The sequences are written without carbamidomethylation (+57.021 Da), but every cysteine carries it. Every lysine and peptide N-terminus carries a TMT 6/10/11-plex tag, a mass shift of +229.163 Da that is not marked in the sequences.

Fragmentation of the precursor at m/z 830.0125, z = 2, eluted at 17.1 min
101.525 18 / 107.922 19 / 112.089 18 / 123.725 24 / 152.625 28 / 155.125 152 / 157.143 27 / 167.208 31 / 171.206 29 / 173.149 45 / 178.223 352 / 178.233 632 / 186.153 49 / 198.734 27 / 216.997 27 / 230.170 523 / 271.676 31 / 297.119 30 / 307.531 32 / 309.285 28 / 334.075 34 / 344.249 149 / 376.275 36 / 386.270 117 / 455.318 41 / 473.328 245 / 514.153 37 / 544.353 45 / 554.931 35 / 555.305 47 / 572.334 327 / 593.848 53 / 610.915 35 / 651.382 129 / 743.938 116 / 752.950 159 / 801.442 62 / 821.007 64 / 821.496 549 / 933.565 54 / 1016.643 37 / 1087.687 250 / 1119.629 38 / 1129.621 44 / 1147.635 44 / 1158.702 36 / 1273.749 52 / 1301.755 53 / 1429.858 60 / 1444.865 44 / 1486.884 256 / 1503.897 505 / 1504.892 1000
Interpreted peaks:
m/z 230.170: intact tag
m/z 376.275: y1
m/z 386.270: b1
m/z 455.318: y2-H2O
m/z 473.328: y2
m/z 555.305: b3-NH3
m/z 572.334: b3
m/z 593.848: b7 2+
m/z 821.007: p-H2O 2+
m/z 821.496: p-NH3 2+
m/z 1016.643: y5
m/z 1087.687: y6
m/z 1273.749: y8
Likeliest peptide: RADAGEKPK (prob. 98%)
Modifications: only the fixed ones | Precursor mass error: +1.2 ppm | Intensity explained: 34% | Cleavages seen: 5 of 8 | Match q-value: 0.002 | Precursor neutral mass: 1658.010 Da | Residues the ladder does not order: A2-D3, G5-K7

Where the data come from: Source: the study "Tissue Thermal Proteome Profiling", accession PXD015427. The sample was sourced from Rattus norvegicus. Proteins were cut into peptides with trypsin. Data were collected with HCD fragmentation on Q Exactive.